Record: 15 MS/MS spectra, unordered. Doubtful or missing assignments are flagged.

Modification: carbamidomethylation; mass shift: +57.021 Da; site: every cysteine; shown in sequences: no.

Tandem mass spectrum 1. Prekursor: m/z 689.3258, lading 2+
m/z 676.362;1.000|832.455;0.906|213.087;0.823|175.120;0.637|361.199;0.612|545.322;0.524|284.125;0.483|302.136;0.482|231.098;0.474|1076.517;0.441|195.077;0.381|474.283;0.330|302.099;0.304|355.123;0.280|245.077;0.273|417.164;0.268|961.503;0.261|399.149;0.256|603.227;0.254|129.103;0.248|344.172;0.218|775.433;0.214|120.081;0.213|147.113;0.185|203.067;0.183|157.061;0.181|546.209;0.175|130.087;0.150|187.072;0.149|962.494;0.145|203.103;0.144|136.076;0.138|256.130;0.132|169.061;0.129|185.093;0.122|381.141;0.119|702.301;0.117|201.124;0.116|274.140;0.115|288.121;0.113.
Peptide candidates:
1) (fo)-TTADEGVMALWR [very likely, 90%]
Calculated monoisotopic mass: 1376.6395 Da
Species: Sordaria macrospora
Order not fixed by the main ion series: T1-T2
Peak labels:
mz,ion
676.36,y5
832.46,y7
213.09,b2-H2O
175.12,y1
361.20,y2
545.32,y4
284.13,b3-H2O
302.14,b3
231.10,b2
1076.52,y9
474.28,y3
302.10,internal DEG
245.08,internal DE
417.16,b4
961.50,y8
399.15,b4-H2O
603.23,b6
344.17,y2-NH3
775.43,y6
546.21,b5
187.07,internal AD
203.10,a2
702.30,b7
274.14,a3
288.12,internal TAD

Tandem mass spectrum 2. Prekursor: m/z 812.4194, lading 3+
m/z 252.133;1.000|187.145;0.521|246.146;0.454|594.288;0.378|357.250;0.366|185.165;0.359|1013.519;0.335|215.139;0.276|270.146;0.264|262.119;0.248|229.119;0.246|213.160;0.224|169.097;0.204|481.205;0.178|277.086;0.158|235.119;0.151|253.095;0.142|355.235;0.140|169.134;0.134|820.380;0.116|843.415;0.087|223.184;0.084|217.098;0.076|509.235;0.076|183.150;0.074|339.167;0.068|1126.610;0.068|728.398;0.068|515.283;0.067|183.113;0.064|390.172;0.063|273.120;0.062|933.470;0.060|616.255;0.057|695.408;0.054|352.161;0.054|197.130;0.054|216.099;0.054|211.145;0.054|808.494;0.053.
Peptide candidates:
1) DHVEIPELM(ox)EVLGLDGQGEPIK at M+1 [very likely, 90%]
Calculated monoisotopic mass: 2433.2097 Da
Species: Sordaria macrospora
Order not fixed by the main ion series: D1-H2, P6-E7, M9-V11, G13-L14, G16-E19, P20-K22
Peak labels:
mz,ion
594.29,b5
357.25,y3
1013.52,y10
481.21,b4
253.10,b2
820.38,b7
843.42,y8
1126.61,y11
728.40,y7
390.17,internal ELM(ox)
933.47,b8
352.16,b3

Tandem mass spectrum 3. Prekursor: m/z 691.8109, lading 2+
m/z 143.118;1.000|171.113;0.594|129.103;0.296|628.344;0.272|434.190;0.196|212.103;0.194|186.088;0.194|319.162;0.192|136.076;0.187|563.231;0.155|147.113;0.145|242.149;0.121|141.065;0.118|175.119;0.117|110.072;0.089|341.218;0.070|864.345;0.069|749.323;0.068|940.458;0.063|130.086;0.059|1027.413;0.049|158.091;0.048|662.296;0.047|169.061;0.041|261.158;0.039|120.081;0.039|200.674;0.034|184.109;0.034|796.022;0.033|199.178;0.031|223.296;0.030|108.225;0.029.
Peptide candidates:
1) AVANYDSVEN(deam)GDK [very likely, 90%]
Calculated monoisotopic mass: 1381.5998 Da
Species: Sordaria macrospora
Order not fixed by the main ion series: A1-V2, G11-D12
Peak labels:
mz,ion
143.12,a2
171.11,b2
129.10,y1-H2O
434.19,y4
186.09,internal AN
319.16,y3
136.08,imm(Y)
563.23,y5
147.11,y1
242.15,b3
864.35,y8
749.32,y7
130.09,y1-NH3
1027.41,y9
158.09,internal AN-CO
662.30,y6

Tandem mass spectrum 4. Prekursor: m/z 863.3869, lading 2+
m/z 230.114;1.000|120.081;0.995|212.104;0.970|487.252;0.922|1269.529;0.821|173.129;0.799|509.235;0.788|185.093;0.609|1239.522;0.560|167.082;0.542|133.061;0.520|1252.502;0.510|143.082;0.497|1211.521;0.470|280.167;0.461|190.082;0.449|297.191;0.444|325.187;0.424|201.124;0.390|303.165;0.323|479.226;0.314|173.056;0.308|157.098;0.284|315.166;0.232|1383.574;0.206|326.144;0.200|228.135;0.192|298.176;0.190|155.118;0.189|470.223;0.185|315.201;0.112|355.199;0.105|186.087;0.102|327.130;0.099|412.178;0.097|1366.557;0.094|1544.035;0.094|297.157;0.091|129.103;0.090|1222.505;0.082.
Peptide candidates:
1) AASINPNDESAFPSLGN and a sodium ion in place of a proton (+21.982 Da), position not fixed by the fragments [very likely, 90%]
Species: Sordaria macrospora
Peak labels:
mz,ion
230.11,b3
120.08,imm(F)
212.10,b3-H2O
487.25,y5
1269.53,y12
173.13,internal SI-CO
185.09,internal PS
1239.52,b12
167.08,internal PS-H2O
133.06,y1
1252.50,y12-NH3
143.08,b2
280.17,internal PSL-H2O
190.08,y2
325.19,b4-H2O
201.12,internal SI
303.17,y3
173.06,y2-NH3
157.10,internal PS-CO
315.17,internal SIN
1383.57,y13
326.14,internal NPN
228.14,internal IN
298.18,internal PSL
470.22,y5-NH3
355.20,internal PSLG
1366.56,y13-NH3
297.16,internal SIN-H2O
1222.51,b12-NH3

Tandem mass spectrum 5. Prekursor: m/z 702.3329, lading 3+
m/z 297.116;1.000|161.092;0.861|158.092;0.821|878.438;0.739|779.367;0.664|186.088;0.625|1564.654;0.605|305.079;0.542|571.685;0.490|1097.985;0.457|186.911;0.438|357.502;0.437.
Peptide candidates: no confident match

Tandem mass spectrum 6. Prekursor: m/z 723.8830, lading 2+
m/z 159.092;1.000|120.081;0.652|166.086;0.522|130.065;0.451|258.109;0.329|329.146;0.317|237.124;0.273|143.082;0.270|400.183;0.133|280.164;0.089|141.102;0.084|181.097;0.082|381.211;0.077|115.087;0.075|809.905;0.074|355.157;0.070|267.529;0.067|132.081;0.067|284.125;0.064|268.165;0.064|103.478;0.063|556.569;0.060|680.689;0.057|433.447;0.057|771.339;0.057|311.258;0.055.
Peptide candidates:
1) AADAAPTVTLLWAF [very likely, 85%]
2) something unlisted [long shot, 15%]
Calculated monoisotopic mass: 1445.7555 Da
Species: Sordaria macrospora
Order not fixed by the main ion series: P6-W12
Peak labels:
mz,ion
159.09,imm(W)
120.08,imm(F)
166.09,y1
258.11,b3
329.15,b4
237.12,y2
143.08,b2
400.18,b5
115.09,a2

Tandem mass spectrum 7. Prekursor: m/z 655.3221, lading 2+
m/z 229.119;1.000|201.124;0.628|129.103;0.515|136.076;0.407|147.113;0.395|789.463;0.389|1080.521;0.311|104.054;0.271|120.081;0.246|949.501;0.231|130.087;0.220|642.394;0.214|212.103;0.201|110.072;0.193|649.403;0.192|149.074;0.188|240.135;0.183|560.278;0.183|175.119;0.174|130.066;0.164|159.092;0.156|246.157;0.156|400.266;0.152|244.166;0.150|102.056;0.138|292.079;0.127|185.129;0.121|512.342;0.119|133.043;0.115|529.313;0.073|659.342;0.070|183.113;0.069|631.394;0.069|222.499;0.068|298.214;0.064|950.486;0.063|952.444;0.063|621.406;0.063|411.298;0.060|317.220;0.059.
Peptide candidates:
1) VEMCFLERPK at M+1 [very likely, 90%]
Calculated monoisotopic mass: 1307.6366 Da
Species: Sordaria macrospora
Order not fixed by the main ion series: V1-E2
Peak labels:
mz,ion
229.12,b2
201.12,a2
129.10,y1-H2O
147.11,y1
789.46,y6
104.05,imm(M)
120.08,imm(F)
949.50,y7
130.09,y1-NH3
642.39,y5
400.27,y3
244.17,y2
102.06,imm(E)
292.08,internal MC
133.04,imm(C(cam))
529.31,y4

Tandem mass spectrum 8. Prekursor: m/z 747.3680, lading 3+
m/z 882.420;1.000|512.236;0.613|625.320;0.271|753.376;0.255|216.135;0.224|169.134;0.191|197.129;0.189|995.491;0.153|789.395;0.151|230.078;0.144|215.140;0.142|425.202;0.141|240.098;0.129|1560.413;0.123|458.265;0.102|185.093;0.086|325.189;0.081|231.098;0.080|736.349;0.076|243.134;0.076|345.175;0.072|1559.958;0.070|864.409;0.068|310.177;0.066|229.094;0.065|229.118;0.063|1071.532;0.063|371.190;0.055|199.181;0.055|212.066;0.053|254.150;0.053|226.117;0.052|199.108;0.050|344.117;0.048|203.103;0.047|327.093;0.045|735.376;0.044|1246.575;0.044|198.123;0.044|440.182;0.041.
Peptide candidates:
1) SKELTTEIDNNIEQISS(fo)YK [very likely, 85%]
2) something unlisted [long shot, 15%]
Calculated monoisotopic mass: 2239.0856 Da
Species: Homo sapiens
Order not fixed by the main ion series: S1-K2, T5-E7, I8-N11, Y18-K19
Peak labels:
mz,ion
882.42,y7
512.24,y4
625.32,y5
753.38,y6
216.14,b2
197.13,internal LT-H2O
995.49,y8
789.40,b7
230.08,internal DN
215.14,internal LT
425.20,y3
458.27,b4
185.09,internal TT-H2O
231.10,internal TE
736.35,y6-NH3
243.13,internal EL
345.18,b3
864.41,y7-H2O
310.18,y2
229.09,internal NN
229.12,internal ID
371.19,internal IEQ
199.11,b2-NH3
344.12,internal DNN
203.10,internal TT
735.38,y6-H2O
198.12,b2-H2O

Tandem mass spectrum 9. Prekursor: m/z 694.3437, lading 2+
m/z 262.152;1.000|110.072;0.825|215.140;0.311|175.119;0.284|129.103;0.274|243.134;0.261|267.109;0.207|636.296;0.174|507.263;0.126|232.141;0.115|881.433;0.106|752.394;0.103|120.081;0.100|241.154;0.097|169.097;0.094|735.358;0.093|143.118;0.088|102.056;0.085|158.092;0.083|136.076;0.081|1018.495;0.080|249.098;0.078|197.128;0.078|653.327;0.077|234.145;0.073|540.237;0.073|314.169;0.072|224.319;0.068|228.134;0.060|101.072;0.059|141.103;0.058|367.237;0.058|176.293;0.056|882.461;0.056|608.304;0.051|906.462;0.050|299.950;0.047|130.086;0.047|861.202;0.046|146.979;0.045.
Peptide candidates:
1) (fo)-IVEHEVIYDSR [very likely, 85%]
2) something unlisted [long shot, 15%]
Calculated monoisotopic mass: 1386.6779 Da
Species: Sordaria macrospora
Order not fixed by the main ion series: I1-V2, Y8-D9
Peak labels:
mz,ion
262.15,y2
110.07,imm(H)
175.12,y1
267.11,internal EH
636.30,b5
507.26,b4
881.43,y7
752.39,y6
241.15,b2
735.36,b6
102.06,imm(E)
158.09,y1-NH3
136.08,imm(Y)
1018.50,y8
249.10,internal EH-H2O
653.33,y5
540.24,y4
608.30,a5

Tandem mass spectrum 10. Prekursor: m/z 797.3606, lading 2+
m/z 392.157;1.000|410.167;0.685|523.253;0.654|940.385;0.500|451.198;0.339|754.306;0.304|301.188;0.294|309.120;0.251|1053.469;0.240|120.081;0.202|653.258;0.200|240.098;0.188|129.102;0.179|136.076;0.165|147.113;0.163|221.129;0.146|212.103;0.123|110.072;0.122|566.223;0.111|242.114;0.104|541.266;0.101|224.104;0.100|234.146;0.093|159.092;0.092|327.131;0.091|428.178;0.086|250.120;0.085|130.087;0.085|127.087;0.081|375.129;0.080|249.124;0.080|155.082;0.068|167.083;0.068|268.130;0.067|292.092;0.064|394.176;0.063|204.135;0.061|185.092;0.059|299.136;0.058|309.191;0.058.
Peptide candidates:
1) (fo)-NPSTLIWTSDGCSK [very likely, 90%]
Calculated monoisotopic mass: 1592.7141 Da
Species: Sordaria macrospora
Order not fixed by the main ion series: N1-P2
Peak labels:
mz,ion
410.17,b4-H2O
523.25,b5-H2O
940.39,y8
451.20,y4
754.31,y7
309.12,b3-H2O
1053.47,y9
653.26,y6
240.10,b2
129.10,y1-H2O
147.11,y1
212.10,a2
566.22,y5
541.27,b5
234.15,y2
159.09,imm(W)
327.13,b3
428.18,b4
130.09,y1-NH3
167.08,internal PS-H2O
394.18,y3
185.09,internal PS
299.14,a3

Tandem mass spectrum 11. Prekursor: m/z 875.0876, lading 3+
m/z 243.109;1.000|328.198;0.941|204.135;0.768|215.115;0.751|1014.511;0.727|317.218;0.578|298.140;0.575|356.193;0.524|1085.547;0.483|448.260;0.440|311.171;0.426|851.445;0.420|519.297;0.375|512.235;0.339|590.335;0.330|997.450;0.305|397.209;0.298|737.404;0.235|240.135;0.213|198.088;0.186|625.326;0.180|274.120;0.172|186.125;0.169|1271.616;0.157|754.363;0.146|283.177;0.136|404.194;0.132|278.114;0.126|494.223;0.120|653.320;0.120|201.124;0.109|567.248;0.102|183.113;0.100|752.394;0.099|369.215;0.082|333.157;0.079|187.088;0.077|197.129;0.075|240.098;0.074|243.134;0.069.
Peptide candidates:
1) GGGALPAEVDLEQDWAYNFAAMLGK [near certain, 99%]
Calculated monoisotopic mass: 2622.2424 Da
Species: Sordaria macrospora
Order not fixed by the main ion series: G1-A4, P6-V9, D10-D14, G24-K25
Peak labels:
mz,ion
243.11,b4
328.20,a5
204.14,y2
215.12,a4
1014.51,y9
317.22,y3
298.14,internal PAE
356.19,b5
1085.55,y10
448.26,y4
851.45,y8
519.30,y5
512.24,internal PAEVD
590.34,y6
397.21,internal PAEV
737.40,y7
274.12,internal AAM
186.13,y2-H2O
1271.62,y11
404.19,internal NFAA
278.11,internal YN
752.39,b9
333.16,internal NFA
243.13,internal LE

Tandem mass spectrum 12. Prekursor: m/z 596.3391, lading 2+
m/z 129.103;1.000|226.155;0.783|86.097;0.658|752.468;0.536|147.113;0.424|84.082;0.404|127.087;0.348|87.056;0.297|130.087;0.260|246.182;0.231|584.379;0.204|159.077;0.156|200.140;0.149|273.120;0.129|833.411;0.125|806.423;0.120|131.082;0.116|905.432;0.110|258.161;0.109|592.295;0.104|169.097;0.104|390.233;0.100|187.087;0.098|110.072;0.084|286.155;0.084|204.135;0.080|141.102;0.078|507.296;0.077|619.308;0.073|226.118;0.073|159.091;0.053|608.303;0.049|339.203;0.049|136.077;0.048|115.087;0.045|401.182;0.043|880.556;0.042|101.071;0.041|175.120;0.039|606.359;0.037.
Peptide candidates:
1) (fo)-DAPKPAPQIVK [likely, 70%]
2) something unlisted [long shot, 30%]
Peak labels:
mz,ion
129.10,y1-H2O
86.10,imm(L/I)
752.47,y7
147.11,y1
84.08,imm(K-NH3)
130.09,y1-NH3
246.18,y2
584.38,y5
833.41,b8
507.30,internal PAPQI
608.30,b6
339.20,internal PQI
880.56,y8
101.07,imm(Q)
606.36,internal PAPQIV

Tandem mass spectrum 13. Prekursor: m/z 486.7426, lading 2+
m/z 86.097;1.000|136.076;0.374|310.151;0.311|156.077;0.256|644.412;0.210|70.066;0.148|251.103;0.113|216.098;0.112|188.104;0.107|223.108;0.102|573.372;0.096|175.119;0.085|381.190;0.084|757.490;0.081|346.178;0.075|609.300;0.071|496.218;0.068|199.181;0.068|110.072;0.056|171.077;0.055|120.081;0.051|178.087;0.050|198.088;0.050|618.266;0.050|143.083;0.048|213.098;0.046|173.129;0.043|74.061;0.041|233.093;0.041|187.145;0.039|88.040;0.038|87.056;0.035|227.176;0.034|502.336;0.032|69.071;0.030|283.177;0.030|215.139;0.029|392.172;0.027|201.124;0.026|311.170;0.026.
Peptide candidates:
1) YSILDAPGH [near certain, 99%]
Calculated monoisotopic mass: 971.4712 Da
Species: Sordaria macrospora
Order not fixed by the main ion series: Y1-S2
Peak labels:
mz,ion
86.10,imm(L/I)
136.08,imm(Y)
310.15,y3
156.08,y1
70.07,imm(P)
251.10,b2
223.11,a2
381.19,y4
346.18,b3-H2O
609.30,y6
496.22,y5
199.18,internal IL-CO
110.07,imm(H)
213.10,y2
173.13,internal SI-CO
233.09,b2-H2O
88.04,imm(D)
227.18,internal IL
201.12,internal SI

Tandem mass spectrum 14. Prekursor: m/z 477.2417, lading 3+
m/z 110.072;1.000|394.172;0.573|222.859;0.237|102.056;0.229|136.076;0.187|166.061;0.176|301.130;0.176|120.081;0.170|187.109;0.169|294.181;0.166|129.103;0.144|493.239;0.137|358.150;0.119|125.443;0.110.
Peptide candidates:
1) (fo)-HLDVETLYHFK [toss-up, 40%]
2) something unlisted [toss-up, 60%]
Peak labels:
mz,ion
110.07,imm(H)
394.17,b3
102.06,imm(E)
136.08,imm(Y)
166.06,b1
301.13,internal YH
120.08,imm(F)
294.18,y2
129.10,y1-H2O
493.24,b4

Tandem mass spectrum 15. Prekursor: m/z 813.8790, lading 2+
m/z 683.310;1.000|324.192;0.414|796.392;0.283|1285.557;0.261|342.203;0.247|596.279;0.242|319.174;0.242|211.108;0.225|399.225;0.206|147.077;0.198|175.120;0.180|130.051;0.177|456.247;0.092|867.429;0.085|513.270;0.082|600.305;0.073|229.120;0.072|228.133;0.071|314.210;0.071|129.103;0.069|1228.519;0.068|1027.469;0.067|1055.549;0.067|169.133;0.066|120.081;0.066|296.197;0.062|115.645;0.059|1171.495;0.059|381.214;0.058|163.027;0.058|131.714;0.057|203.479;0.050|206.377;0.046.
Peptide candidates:
1) (fo)-ISIGGGSCAISGGYGSR [very likely, 85%]
2) something unlisted [long shot, 15%]
Calculated monoisotopic mass: 1625.7468 Da
Order not fixed by the main ion series: I1-S2, G12-Y14, G15-S16
Peak labels:
mz,ion
683.31,y7
324.19,b3-H2O
796.39,y8
1285.56,y14
342.20,b3
596.28,y6
319.17,y3
211.11,b2-H2O
399.23,b4
175.12,y1
456.25,b5
867.43,y9
513.27,b6
600.31,b7
229.12,b2
228.13,internal IGG
314.21,a3
1228.52,y13
1027.47,y10
381.21,b4-H2O

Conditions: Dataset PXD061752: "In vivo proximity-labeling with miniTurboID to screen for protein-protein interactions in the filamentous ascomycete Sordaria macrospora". The sample derives from Sordaria macrospora. Proximity labeling (BioID) with a smaller miniTurboID biotin ligase was tested in the filamentous fungus Sordaria macrospora, using the STRIPAK interactor SCI1 as bait. Strains expressing SCI1-TurboID, SCI1-miniTurboID (complementing a sci1 deletion) or free TurboID (control) were grown in three biological replicates, and biotinylated proteins were enriched and identified by label-free LC-MS. Peptides were produced with trypsin as the protease. Instrument of acquisition: Q Exactive HF. These are deconvoluted peaks, so an ion of higher charge, the precursor included, can appear at its 1+ m/z.